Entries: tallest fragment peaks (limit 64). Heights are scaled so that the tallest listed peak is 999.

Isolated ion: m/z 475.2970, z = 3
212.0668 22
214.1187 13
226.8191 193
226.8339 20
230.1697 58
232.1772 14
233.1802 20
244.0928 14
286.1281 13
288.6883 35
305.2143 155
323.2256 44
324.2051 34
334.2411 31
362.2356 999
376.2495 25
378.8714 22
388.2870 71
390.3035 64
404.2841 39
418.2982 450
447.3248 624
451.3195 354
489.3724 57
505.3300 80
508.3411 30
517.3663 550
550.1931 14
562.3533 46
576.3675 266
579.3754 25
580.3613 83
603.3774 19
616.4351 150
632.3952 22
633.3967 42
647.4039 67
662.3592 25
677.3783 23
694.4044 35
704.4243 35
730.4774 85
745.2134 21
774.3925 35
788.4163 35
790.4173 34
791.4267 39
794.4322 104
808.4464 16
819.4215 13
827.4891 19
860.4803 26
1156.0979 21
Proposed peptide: [TMTpro]-LVVNNEK[TMTpro]
Reliability: 0.99
Modified residues: a TMTpro tag on the N-terminus and a TMTpro tag on K7
Formula: C51[13C]14H112N12[15N]4O18
Matched intensity: 40%
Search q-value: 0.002
From protein: Integral membrane protein (Bd1071, Q6MP01)
Position in protein: 229-235
Organism: Bdellovibrio bacteriovorus
Labelled peaks:
212.0668 22 ?
214.1187 13 ?
226.8191 193 ?
226.8339 20 ?
230.1697 58 ?
232.1772 14 ?
233.1802 20 ?
244.0928 14 ?
286.1281 13 ?
288.6883 35 ?
305.2143 155 tag ion
323.2256 44 ?
324.2051 34 ?
334.2411 31 ?
362.2356 999 ?
376.2495 25 ?
378.8714 22 ?
388.2870 71 ?
390.3035 64 a1
404.2841 39 ?
418.2982 450 b1
447.3248 624 ?
451.3195 354 y1
489.3724 57 a2
505.3300 80 ?
508.3411 30 ?
517.3663 550 b2
550.1931 14 ?
562.3533 46 y2-H2O
576.3675 266 ?
579.3754 25 ?
580.3613 83 y2
603.3774 19 ?
616.4351 150 b3
632.3952 22 ?
633.3967 42 ?
647.4039 67 ?
662.3592 25 ?
677.3783 23 y3-NH3
694.4044 35 y3
704.4243 35 ?
730.4774 85 b4
745.2134 21 ?
774.3925 35 ?
788.4163 35 ?
790.4173 34 ?
791.4267 39 y4-NH3
794.4322 104 ?
808.4464 16 y4
819.4215 13 ?
827.4891 19 b5-NH3
860.4803 26 ?
1156.0979 21 ?

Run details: Source organism: Bdellovibrio bacteriovorus HD100. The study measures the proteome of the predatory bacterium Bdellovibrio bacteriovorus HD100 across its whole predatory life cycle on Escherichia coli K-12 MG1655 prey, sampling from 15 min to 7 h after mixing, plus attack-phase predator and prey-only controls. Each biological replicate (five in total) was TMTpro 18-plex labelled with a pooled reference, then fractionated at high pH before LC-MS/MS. Sample details: strain: HD100 and K-12 MG1655; material: cell pellet; genotype: wild type; medium: Ca/HEPES buffer. The digesting enzyme was trypsin. Mass spectrometer: Orbitrap Fusion Lumos.